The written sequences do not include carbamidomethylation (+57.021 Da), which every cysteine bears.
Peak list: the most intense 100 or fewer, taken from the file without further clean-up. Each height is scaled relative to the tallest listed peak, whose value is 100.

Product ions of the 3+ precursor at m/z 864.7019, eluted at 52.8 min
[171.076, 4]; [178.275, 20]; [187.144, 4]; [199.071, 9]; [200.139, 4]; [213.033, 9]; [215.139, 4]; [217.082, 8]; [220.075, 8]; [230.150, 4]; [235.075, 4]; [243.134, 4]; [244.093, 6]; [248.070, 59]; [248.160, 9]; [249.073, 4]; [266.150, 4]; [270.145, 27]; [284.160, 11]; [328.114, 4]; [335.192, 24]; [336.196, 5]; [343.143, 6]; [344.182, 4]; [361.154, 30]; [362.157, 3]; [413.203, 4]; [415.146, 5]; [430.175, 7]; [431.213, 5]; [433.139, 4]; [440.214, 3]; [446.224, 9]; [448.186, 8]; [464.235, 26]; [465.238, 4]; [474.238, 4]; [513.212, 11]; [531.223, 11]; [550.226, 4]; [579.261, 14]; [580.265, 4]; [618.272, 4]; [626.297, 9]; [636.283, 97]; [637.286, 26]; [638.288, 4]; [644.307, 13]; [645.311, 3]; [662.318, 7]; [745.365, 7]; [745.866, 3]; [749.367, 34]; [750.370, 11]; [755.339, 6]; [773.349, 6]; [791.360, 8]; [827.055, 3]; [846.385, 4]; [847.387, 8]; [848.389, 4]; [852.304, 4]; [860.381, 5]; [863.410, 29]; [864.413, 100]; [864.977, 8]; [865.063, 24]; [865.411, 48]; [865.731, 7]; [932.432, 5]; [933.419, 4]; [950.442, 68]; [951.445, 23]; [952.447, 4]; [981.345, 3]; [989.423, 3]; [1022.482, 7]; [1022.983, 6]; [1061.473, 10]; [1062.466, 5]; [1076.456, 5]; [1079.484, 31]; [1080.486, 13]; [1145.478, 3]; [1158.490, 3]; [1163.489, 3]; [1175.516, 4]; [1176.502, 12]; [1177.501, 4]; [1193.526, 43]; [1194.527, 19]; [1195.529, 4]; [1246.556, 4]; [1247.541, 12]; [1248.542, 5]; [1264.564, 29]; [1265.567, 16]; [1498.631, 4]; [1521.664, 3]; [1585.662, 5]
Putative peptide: SCLSTIESESSM(+15.99)ANESNIGDESTK
Match confidence: confident, 99%
Modifications: oxidation on M12; Formula: C100H166N28O48S2; Precursor mass error: -0.5 ppm; Share of listed intensity explained: 67%; Cleavages seen: 17 of 23; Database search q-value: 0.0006; Taxon: Saccharomyces cerevisiae; Order not fixed by the main ion series: S1-C2, T5-I6, S8-E9, S11-M12, S16-N17, T23-K24
Peak labels: 187.144 is int TI-CO | 199.071 is int ES-H2O | 215.139 is int TI | 217.082 is int ES | 220.075 is a2 | 230.150 is y2-H2O | 235.075 is int SM(+15.99) | 243.134 is int IE | 244.093 is int NE | 248.070 is b2 | 248.160 is y2 | 249.073 is b2 M+1 | 335.192 is y3 | 336.196 is y3 M+1 | 343.143 is b3-H2O | 344.182 is int TIE | 361.154 is b3 | 362.157 is b3 M+1 | 430.175 is b4-H2O | 431.213 is int STIE | 446.224 is y4-H2O | 448.186 is b4 | 464.235 is y4 | 465.238 is y4 M+1 | 531.223 is b5-H2O | 579.261 is y5 | 580.265 is y5 M+1 | 618.272 is y6-H2O | 636.283 is y6 | 637.286 is y6 M+1 | 638.288 is y6 M+2 | 644.307 is b6-H2O | 645.311 is b6-H2O M+1 | 662.318 is b6 | 749.367 is y7 | 750.370 is y7 M+1 | 773.349 is b7-H2O | 791.360 is b7 | 846.385 is y8-NH3 | 860.381 is b8-H2O | 932.432 is y9-H2O | 933.419 is y9-NH3 | 950.442 is y9 | 951.445 is y9 M+1 | 952.447 is y9 M+2 | 989.423 is b9-H2O | 1061.473 is y10-H2O | 1076.456 is b10-H2O | 1079.484 is y10 | 1080.486 is y10 M+1 | 1163.489 is b11-H2O | 1175.516 is y11-H2O | 1176.502 is y11-NH3 | 1177.501 is y11-NH3 M+1 | 1193.526 is y11 | 1194.527 is y11 M+1 | 1195.529 is y11 M+2 | 1246.556 is y12-H2O | 1247.541 is y12-NH3 | 1248.542 is y12-NH3 M+1 | 1264.564 is y12 | 1265.567 is y12 M+1 | 1498.631 is y14 | 1521.664 is y15-CH4SO | 1585.662 is y15

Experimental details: In terms of species, the sample is from Saccharomyces cerevisiae. Experimental condition: run type: fraction series; material: purified MCM2-7 double hexamer-Sld3/Sld7 protein complex; treatment: BS3 crosslinking; dose: 5 mM BS3; extract: tryptic peptides, size exclusion enriched crosslinked peptides; fraction: SEC fraction 9. The protease here was trypsin. Instrument for these spectra: Orbitrap Fusion Lumos.